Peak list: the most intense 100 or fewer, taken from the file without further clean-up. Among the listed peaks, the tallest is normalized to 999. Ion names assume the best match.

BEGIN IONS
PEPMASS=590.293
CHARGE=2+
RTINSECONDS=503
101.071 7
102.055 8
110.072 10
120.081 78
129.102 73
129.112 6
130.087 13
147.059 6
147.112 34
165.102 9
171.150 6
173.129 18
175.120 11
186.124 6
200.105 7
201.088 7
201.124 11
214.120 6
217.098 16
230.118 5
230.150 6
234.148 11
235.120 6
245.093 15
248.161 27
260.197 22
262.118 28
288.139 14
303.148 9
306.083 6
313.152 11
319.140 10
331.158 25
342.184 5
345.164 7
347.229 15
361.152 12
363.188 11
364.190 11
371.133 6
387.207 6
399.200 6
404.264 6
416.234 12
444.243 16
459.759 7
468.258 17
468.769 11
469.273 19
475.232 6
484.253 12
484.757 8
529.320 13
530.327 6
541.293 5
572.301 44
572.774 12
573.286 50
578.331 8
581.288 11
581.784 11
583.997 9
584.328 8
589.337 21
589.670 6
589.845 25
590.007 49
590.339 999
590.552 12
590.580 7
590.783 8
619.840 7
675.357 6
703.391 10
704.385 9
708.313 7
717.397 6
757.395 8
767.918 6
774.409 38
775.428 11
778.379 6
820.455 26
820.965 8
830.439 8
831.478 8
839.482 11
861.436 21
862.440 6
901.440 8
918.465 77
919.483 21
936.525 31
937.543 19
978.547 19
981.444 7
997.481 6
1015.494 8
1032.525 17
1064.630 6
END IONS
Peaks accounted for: 147.112 -> y1, 248.161 -> y2, 347.229 -> y3, 717.397 -> y6, 774.409 -> y7, 861.436 -> y8, 918.465 -> y9, 262.118 -> b2, 319.140 -> b3, 129.102 -> y1-H2O, 130.087 -> y1-NH3, 230.150 -> y2-H2O, 572.301 -> y5-NH3, 901.440 -> y9-NH3, 1015.494 -> y10-NH3, 245.093 -> b2-NH3, 581.288 -> precursor-H2O++, 581.784 -> precursor-NH3++, 101.071 -> immonium Q, 120.081 -> immonium F, 862.440 -> y8 13C
Best hit: FNGSGQNQVTK
Certainty: 99%
PTMs: none
Theoretical neutral mass: 1178.5680 Da
Bond coverage: 7 of 10
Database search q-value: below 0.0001
From protein: DUF1573 domain-containing protein (Celly_0128, F0RG03)
Precursor neutral mass: 1178.571 Da

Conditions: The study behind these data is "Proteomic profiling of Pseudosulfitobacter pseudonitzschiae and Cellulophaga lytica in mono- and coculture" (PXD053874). Species listed for the study: Cellulophaga lytica and Pseudosulfitobacter pseudonitzschiae. Sample conditions: material: cells from agar colonies; medium: RMAR agar (1.2% agar). Enzyme used for proteolysis: trypsin. MS2 spectra: HCD, acquired on Orbitrap Exploris 480.